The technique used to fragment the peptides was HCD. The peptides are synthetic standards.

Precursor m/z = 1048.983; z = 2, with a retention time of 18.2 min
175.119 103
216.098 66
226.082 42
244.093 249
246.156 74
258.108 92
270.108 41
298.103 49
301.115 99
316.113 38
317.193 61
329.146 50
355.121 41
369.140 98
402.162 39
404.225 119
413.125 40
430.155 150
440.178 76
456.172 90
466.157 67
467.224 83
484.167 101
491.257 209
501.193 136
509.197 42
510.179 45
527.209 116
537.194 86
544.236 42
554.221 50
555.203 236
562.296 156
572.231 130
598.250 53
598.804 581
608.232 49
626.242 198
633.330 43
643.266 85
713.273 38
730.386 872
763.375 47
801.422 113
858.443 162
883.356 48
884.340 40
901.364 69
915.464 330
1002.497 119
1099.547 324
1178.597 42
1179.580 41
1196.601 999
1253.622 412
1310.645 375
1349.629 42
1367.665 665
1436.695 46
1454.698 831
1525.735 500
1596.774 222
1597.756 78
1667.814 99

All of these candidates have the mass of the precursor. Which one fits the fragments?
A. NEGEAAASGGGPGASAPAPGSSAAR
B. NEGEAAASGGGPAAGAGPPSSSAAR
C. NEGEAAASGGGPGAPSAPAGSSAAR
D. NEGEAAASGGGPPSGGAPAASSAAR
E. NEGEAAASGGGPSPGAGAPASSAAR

The answer is D. Ion types: b and y; matched: 23 for A, 23 for B, 23 for C, 30 for D and 27 for E.

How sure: confident
Annotation:
| m/z | ion |
|---|---|
| 175.12 | y(1)+ |
| 246.16 | y(2)+ |
| 317.19 | y(3)+ |
| 404.23 | y(4)+ |
| 491.26 | y(5)+ |
| 562.30 | y(6)+ |
| 633.33 | y(7)+ |
| 730.39 | y(8)+ |
| 801.42 | y(9)+ |
| 858.44 | y(10)+ |
| 915.46 | y(11)+ |
| 1002.50 | y(12)+ |
| 1099.55 | y(13)+ |
| 1196.60 | y(14)+ |
| 598.80 | y(14)++ |
| 1253.62 | y(15)+ |
| 1310.65 | y(16)+ |
| 1367.67 | y(17)+ |
| 1454.70 | y(18)+ |
| 1525.74 | y(19)+ |
| 763.38 | y(19)++ |
| 1596.77 | y(20)+ |
| 1667.81 | y(21)+ |
| 244.09 | b(2)+ |
| 301.12 | b(3)+ |
| 430.16 | b(4)+ |
| 501.19 | b(5)+ |
| 572.23 | b(6)+ |
| 643.27 | b(7)+ |
| 901.36 | b(11)+ |
| 1178.60 | y(14)-H2O+ |
| 1179.58 | y(14)-NH3+ |
| 1436.70 | y(18)-H2O+ |
| 226.08 | b(2)-H2O+ |
| 484.17 | b(5)-NH3+ |
| 554.22 | b(6)-H2O+ |
| 555.20 | b(6)-NH3+ |
| 626.24 | b(7)-NH3+ |
| 713.27 | b(8)-NH3+ |
| 883.36 | b(11)-H2O+ |
| 884.34 | b(11)-NH3+ |
| 216.10 | a(2)+ |
| 402.16 | a(4)+ |
| 544.24 | a(6)+ |
| 258.11 | internal GEA |
| 298.10 | internal EGE-H2O |
| 316.11 | internal EGE |
| 329.15 | internal GEAA |
| 467.22 | internal PPSGGA |